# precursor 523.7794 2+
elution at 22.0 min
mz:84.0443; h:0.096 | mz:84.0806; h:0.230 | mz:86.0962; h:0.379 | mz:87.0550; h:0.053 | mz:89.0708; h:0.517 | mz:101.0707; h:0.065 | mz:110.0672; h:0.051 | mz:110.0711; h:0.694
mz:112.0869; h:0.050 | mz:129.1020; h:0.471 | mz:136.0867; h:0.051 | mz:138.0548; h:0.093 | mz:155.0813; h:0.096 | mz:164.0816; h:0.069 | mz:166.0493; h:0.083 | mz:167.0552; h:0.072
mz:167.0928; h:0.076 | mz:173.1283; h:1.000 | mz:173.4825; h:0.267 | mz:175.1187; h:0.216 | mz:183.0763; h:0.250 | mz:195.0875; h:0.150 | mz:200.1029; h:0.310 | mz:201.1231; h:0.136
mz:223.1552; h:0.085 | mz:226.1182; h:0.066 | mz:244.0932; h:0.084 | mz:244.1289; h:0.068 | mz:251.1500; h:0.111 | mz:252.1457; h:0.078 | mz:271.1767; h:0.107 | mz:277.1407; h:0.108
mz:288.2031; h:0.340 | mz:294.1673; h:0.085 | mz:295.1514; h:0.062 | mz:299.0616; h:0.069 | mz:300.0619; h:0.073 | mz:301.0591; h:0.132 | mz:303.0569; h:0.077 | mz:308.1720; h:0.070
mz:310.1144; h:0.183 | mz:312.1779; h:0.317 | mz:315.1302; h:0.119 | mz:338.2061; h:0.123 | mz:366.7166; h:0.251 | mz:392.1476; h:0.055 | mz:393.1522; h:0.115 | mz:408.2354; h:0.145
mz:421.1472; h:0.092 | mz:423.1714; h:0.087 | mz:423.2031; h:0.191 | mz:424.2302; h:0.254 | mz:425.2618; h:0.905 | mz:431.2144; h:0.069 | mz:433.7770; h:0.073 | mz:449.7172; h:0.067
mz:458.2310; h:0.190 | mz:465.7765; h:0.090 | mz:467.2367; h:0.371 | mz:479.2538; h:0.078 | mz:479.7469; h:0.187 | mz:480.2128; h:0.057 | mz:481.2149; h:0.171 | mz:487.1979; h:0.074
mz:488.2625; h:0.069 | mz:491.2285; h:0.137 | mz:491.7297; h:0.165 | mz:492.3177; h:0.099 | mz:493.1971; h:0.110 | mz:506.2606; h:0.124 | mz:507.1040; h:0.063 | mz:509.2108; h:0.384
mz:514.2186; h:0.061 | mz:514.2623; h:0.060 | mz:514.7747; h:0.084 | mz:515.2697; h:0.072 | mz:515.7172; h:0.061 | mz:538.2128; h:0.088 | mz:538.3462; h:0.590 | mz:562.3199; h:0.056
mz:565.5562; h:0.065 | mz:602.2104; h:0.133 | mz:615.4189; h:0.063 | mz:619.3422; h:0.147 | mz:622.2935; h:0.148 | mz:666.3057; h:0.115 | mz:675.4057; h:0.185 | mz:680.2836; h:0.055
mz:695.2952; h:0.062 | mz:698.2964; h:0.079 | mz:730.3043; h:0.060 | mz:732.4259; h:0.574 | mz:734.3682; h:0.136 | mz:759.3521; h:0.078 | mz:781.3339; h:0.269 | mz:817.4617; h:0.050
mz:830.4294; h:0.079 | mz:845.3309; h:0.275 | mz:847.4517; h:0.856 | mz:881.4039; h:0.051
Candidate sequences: {"AQDGHIHRL": "confident, 99%"}
Mods: none | Cleavages seen: 8 of 8 | Protein match: Obscurin-like protein 1 (OBSL1, O75147) | Observed mass: 1045.544 Da
Annotated peaks:
84.0443,Imm-Q-NH3
86.0962,Imm-L/I
101.0707,Imm-Q
110.0711,Imm-H
112.0869,Imm-R-NH3
167.0928,internal GH-CO
183.0763,b2-NH3
195.0875,internal GH
200.1029,b2
223.1552,internal HI-CO
244.0932,internal QD
251.1500,internal HI
271.1767,y2-NH3
288.2031,y2
294.1673,internal HR
308.1720,internal GHI
310.1144,internal DGH
315.1302,b3
338.2061,y5^2
366.7166,y6^2
408.2354,y3-NH3
424.2302,y7^2
425.2618,y3
449.7172,b8-NH3^2
458.2310,b8^2
479.2538,y8-H2O^2
479.7469,y8-NH3^2
481.2149,a5
488.2625,y8^2
509.2108,b5
514.7747,prec-H2O^2
515.2697,prec-NH3^2
538.3462,y4
622.2935,b6
675.4057,y5
732.4259,y6
759.3521,b7
830.4294,y7-NH3
847.4517,y7

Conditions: This one is from Homo sapiens. The sample: run type: fraction series; strain: SK-N-MC expressing HLA-A*02:01; material: cells; health: Ewing sarcoma; treatment: interferon gamma; dose: 100 IU/mL; time: 24 h; extract: HLA class I peptides (bb7.2 immunoprecipitation); fraction: 1. Protease treatment was omitted before the peptides were measured. Spectra from Orbitrap Fusion, fragmentation method HCD.